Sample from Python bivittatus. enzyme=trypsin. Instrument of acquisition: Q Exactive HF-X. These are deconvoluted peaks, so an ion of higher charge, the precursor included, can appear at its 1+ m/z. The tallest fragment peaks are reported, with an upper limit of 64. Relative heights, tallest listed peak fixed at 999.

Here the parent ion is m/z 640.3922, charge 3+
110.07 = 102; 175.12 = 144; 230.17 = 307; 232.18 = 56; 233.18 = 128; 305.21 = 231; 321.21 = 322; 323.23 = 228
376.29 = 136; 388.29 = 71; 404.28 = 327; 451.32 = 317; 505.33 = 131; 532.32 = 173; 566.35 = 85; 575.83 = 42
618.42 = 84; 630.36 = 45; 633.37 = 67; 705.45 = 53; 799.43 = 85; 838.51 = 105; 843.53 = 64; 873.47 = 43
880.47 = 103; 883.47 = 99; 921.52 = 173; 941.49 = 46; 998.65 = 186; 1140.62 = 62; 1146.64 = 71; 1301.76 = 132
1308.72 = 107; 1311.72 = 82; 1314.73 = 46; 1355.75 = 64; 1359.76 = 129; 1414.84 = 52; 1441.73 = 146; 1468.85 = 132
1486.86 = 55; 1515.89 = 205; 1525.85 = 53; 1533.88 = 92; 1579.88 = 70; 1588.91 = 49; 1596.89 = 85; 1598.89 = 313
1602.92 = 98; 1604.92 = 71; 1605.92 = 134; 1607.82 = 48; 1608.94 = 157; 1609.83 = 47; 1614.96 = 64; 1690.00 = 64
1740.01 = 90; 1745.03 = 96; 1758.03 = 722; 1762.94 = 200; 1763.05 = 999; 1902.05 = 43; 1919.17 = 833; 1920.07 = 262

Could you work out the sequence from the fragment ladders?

For precursor m/z 640.3922 and charge 3+: neutral mass 1918.155 Da.

y ions, from the C-terminus, starting at water plus a proton (19.018):
y1 451.32: +432.30 = K(+304.21)
y2 566.35: +115.03 = D
y3 998.65: +432.30 = K(+304.21)
y? 1301.76: +303.11 = residues left unassigned
y? 1414.84: +113.08 = L/I
y? 1515.89: +101.05 = T
From: last y ion; to: whole peptide (MH+); difference: 403.27 = V with the terminal +304.21

Start at 1.007 (a proton) and follow the b series from the N-terminus:
b1 404.28: +403.27 = V with the terminal +304.21
b2 505.33: +101.05 = T
b3 618.42: +113.09 = L/I
b4 705.45: +87.03 = S
b6 921.52: +216.07 = a gap that may be D + T, or E + S (this step gives no order)
b8 1468.85: +547.33 = a gap that may be D + K(+304.21) (this step gives no order)
Between the last b ion and the whole peptide (MH+ - H2O): 432.30 = K(+304.21)

Sequence with mass gaps: [TMTpro]-VTLS<216.07>K[TMTpro]DK[TMTpro]. Read L as L or I.

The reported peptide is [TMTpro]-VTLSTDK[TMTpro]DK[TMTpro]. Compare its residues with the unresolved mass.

216.07: TD, 216.075 by calculation
Total: 1918.156 Da calculated, 1918.155 Da from the precursor.

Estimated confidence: firm
Annotated peaks: {"cleaved tag": 305.21, "a_1": 376.29, "b_1": 404.28, "y_1": 451.32, "b_2": 505.33, "y_2": 566.35, "b_3": 618.42, "b_4": 705.45, "b_6": 921.52, "y_3": 998.65, "y_6": 1301.76, "y_7": 1414.84, "b_8": 1468.85, "y_8": 1515.89, "prec": 1919.17}